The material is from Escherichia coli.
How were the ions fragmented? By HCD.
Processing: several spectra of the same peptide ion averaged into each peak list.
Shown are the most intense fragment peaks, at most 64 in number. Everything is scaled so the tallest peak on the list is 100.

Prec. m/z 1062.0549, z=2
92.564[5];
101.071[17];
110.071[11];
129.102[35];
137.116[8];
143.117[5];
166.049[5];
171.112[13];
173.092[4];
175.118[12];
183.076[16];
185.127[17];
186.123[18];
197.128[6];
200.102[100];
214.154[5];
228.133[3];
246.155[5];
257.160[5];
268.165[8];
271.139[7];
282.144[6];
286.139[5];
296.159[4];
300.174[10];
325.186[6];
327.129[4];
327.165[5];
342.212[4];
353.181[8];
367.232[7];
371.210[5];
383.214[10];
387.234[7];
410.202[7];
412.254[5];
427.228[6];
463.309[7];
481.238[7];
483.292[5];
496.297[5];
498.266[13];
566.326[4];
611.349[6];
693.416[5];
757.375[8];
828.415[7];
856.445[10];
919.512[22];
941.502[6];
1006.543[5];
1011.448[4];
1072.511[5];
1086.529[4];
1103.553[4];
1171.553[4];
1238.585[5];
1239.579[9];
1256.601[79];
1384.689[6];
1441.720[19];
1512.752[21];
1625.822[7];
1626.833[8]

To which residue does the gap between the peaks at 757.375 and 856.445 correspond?
Spacing 99.070 -> valine (V), residue mass 99.068.

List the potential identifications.
AQVAQIAGKPSSEVSM[+43.0058]IHAR
Estimated probability: 98%
Not ruled out: n/a

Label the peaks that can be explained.
200.102 b2 | 1256.601 y11 | 1512.752 y14 | 1441.720 y13 | 186.123 int GK | 185.127 int IA | 101.071 Q immonium | 183.076 b2-NH3 | 498.266 b5 | 171.112 int VA | 175.118 y1 | 110.071 H immonium | 856.445 y7 | 383.214 y3 | 1239.579 y11-NH3 | 353.181 b4-NH3 | 757.375 y6 | 481.238 b5-NH3 | 611.349 b6 | 1384.689 y12 | 427.228 int QVAQ | 282.144 b3-NH3 | 143.117 int VA-CO | 246.155 y2 | 412.254 int VAQI | 1072.511 y9 | 257.160 int AGK | 496.297 y4 | 1238.585 y11-H2O | 228.133 int QV

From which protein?
Osmotically-inducible putative lipoprotein OsmE (osmE, P0ADB1), residues 46 to 65.

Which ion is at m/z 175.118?
m/z 175.118 is labelled y1, which refers to the last residue (R), charge 1+.

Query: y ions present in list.
y1, y2, y3, y4, y6, y7, y9, y11, y12, y13 and y14.

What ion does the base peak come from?
m/z 200.102 is due to b2, that is, the first 2 residues (AQ), charge 1+.